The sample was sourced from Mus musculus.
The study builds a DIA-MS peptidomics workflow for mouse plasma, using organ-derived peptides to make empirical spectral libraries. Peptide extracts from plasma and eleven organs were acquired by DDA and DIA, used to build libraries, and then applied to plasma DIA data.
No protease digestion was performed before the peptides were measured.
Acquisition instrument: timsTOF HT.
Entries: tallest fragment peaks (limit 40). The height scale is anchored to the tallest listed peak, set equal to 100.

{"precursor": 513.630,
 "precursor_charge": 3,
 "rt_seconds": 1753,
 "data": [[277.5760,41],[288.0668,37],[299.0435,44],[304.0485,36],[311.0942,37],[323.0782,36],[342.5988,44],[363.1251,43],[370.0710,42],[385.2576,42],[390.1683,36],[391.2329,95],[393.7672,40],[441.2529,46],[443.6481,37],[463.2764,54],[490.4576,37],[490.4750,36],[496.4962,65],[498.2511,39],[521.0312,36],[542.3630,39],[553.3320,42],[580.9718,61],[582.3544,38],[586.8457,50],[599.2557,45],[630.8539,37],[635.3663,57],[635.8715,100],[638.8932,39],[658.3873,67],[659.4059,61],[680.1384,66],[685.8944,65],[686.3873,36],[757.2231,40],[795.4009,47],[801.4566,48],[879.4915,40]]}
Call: APTPAPKFAPVAPKF
Confidence in the match: 90%
Not ruled out: -
Mods: none | Calculated monoisotopic mass: 1537.8657 Da | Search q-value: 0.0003 | Species: Mus musculus | Neutral mass: 1537.868 Da | Stretches of unproven order: A1-P2, A5-A9, P10-A12, P13-F15
Identified fragments: 391.23: y3 +PKF; 658.39: y6 +PVA; 586.85: y11²⁺; 635.37: y12²⁺ +P; 685.89: y13²⁺ +T; 441.25: b9²⁺